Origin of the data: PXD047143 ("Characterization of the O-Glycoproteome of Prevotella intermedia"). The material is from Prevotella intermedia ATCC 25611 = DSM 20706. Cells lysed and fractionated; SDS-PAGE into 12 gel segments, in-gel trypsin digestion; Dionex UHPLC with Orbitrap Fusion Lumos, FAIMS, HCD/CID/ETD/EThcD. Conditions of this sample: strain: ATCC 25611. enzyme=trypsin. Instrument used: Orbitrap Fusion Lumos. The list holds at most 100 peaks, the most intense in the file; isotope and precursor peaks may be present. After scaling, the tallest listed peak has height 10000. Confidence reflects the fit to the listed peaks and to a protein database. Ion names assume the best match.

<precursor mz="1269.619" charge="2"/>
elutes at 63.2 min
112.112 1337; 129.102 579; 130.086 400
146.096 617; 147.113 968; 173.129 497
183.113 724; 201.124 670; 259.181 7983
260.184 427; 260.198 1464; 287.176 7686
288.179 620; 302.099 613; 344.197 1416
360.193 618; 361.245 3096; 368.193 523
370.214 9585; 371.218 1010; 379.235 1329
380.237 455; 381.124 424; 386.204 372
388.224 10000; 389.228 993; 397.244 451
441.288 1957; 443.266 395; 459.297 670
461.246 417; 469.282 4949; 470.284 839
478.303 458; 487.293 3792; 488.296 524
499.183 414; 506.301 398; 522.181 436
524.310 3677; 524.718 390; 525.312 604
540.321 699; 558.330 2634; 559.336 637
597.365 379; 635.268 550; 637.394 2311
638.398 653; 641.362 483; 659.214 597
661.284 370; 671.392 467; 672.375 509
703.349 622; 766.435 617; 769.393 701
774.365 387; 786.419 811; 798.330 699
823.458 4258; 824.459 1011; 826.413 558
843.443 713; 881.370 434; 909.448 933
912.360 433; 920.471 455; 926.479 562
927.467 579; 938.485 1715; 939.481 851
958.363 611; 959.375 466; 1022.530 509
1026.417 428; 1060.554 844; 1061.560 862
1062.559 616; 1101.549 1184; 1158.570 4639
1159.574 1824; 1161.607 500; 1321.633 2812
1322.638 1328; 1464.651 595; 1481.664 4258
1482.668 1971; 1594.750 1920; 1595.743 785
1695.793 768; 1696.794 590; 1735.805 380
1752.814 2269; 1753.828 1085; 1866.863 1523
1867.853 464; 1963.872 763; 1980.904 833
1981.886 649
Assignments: y1 +K (147.113), y2 +L (260.198), y3 +T (361.245), y4 +Y (524.310), y5 +I (637.394), y6 +E (766.435), y7 +G (823.458), y8 +D (938.485), y9 +Y (1101.549), y10 +G (1158.570), y11 +Y (1321.633), y12 +C[Carbamidomethyl] (1481.664), y13 +L (1594.750), y14 +T (1695.793), y15 +G (1752.814), y16 +N (1866.863), y17 +N (1980.904), b2 +[Delta:H(2)C(2)]-FL (287.176), b3 +T (388.224), b4 +V (487.293), b5 +A (558.330), b6 +N (672.375), b7 +N (786.419), b8 +G (843.443), y1-H2O (129.102), y1-NH3 (130.086), y4-H2O (506.301), y8-H2O (920.471), y12-NH3 (1464.651), y15-NH3 (1735.805), y17-NH3 (1963.872), b3-H2O (370.214), b4-H2O (469.282), b5-H2O (540.321), b7-NH3 (769.393), b8-NH3 (826.413), b9-H2O (926.479), b9-NH3 (927.467), a1 (146.096), a2 (259.181), a4 (459.297), int. TV-CO (173.129), int. TV-H2O (183.113), int. TV (201.124), int. DGE (302.099), int. C[Carbamidomethyl]YG (381.124), int. TVAN (386.204), int. YGYD (499.183), a2 13C (260.184), b2 13C (288.179), b3-H2O 13C (371.218), b3 13C (389.228), b4-H2O 13C (470.284), b4 13C (488.296), y4 13C (525.312), b5 13C (559.336), y5 13C (638.398), y7 13C (824.459), y8 13C (939.481), y10 13C (1159.574), y11 13C (1322.638), y12 13C (1482.668), y13 13C (1595.743), y14 13C (1696.794), y15 13C (1753.828), y16 13C (1867.853)
Peptide call: [Delta:H(2)C(2)]-FLTVANNGTLC[Carbamidomethyl]YGYDGEIYTLK, fairly confident, 85%
Modifications: an acetaldehyde adduct on the N-terminus and carbamidomethylation on C11; Calculated monoisotopic mass: 2537.2148 Da; Bond coverage: 20 of 21; Order not shown by the fragments: F1-L2